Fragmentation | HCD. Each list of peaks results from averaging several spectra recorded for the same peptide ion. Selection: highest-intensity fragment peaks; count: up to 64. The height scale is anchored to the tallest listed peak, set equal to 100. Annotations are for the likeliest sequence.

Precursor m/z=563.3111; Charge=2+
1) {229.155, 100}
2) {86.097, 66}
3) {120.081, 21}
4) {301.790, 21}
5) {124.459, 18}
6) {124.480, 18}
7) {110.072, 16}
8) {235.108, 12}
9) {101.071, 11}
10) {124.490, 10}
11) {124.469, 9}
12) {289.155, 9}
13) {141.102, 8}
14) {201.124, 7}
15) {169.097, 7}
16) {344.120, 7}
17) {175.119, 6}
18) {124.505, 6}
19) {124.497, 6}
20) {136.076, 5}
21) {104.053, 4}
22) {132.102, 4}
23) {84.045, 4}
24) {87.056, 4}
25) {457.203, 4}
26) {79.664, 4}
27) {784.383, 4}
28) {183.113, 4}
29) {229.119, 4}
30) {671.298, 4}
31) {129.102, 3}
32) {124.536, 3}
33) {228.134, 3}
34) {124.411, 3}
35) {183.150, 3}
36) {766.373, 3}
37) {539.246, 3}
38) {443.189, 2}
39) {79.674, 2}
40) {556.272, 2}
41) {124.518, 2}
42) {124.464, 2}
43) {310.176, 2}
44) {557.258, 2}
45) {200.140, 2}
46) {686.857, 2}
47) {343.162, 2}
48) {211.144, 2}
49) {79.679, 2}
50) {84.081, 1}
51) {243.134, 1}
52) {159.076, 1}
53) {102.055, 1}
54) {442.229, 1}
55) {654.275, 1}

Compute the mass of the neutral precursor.
Subtract 1.00728 from the m/z and multiply the result by 2: 1124.608 Da.

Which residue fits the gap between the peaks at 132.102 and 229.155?
Difference 97.053, in line with proline (P) (residue mass 97.053).

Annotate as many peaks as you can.
y1 +L = 132.102, y2 +P = 229.155, b2 +EV = 229.119, b4 +VN = 442.229, b5 +D = 557.258, b6 +N = 671.298, b7 +I = 784.383, y2-H2O = 211.144, b3-H2O = 310.176, b5-H2O = 539.246, b6-NH3 = 654.275, b7-H2O = 766.373, a1 = 102.055, a2 = 201.124, int. NI-CO = 200.140, int. NI = 228.134, int. DNI = 343.162, int. NDN = 344.120, int. VNDN = 443.189, int. NDNI = 457.203, imm. E-H2O = 84.045, imm. L/I = 86.097, imm. N = 87.056

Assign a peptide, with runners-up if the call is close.
- EVVNDNILPL (prob. 99%)

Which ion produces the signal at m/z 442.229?
m/z 442.229 is assigned as b4, that is, the first 4 residues (EVVN), charge 1+.

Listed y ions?
y1 and y2.

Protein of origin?
Bifunctional glutathionylspermidine synthetase/amidase (gss, P0AES0), residues 92 to 101.

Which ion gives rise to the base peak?
m/z 229.155 represents y2, namely the last 2 residues (PL), charge 1+.